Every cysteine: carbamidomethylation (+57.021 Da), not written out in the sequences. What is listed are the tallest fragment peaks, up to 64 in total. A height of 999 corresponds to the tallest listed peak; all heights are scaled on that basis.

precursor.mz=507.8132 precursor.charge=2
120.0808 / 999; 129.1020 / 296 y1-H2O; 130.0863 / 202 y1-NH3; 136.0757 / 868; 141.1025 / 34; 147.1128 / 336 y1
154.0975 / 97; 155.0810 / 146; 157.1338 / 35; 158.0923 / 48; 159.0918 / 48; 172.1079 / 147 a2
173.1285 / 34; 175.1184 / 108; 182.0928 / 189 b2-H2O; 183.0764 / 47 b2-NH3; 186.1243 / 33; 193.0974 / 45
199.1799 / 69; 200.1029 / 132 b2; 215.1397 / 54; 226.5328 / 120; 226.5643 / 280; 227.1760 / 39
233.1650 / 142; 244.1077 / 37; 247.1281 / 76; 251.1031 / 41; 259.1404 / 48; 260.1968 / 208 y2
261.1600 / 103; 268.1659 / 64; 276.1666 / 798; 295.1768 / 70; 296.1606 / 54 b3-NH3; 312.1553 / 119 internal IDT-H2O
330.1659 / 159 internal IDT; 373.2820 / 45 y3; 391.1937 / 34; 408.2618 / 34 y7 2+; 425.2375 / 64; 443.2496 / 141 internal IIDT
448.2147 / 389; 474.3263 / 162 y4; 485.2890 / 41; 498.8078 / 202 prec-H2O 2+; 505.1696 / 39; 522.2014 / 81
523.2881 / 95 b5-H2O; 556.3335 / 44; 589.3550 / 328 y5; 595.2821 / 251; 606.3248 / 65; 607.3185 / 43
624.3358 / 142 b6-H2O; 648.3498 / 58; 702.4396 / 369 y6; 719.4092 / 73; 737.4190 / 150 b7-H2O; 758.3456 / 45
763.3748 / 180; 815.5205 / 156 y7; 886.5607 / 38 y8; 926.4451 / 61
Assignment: QAIIDTLIK [secure]
Modified residues: none | Mass error: -0.2 ppm | Bond coverage: 8 of 8 | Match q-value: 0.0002 | Organism: Fervidobacterium changbaicum | Observed mass: 1013.612 Da

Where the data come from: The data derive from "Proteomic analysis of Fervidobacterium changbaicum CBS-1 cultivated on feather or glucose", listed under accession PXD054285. Sample origin: Fervidobacterium changbaicum. The sample: strain: CBS-1; genome: CP026721. Digested with trypsin. Spectra from Orbitrap Exploris 480.